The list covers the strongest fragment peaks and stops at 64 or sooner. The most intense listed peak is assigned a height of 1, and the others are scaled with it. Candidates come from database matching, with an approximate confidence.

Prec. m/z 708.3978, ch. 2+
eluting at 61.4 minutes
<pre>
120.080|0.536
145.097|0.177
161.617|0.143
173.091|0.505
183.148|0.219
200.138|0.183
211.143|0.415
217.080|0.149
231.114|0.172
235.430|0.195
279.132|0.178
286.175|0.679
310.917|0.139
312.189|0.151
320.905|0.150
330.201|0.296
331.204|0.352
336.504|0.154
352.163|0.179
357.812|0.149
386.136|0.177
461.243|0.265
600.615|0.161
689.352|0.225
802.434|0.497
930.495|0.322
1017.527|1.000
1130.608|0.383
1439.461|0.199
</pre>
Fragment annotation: {"461.243": "y4", "689.352": "y6", "802.434": "y7", "930.495": "y8", "1017.527": "y9", "1130.608": "y10", "173.091": "b2", "286.175": "b3", "145.097": "a2"}
Sequence: TALLSQILDQSAR
Conf.: 99%
PTMs: none; Molecular formula: C60H106N18O21; Monoisotopic mass: 1414.7780 Da; Precursor error: +2.2 ppm; Matched intensity: 49%; Bonds covered: 7 of 12; Neutral mass: 1414.781 Da

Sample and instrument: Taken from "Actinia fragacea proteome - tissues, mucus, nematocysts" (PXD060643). Sample organism: Actinia fragacea. The sample: extract: SDT buffer protein extract, trypsin digest. The digestion used trypsin. Acquisition instrument: Q Exactive HF.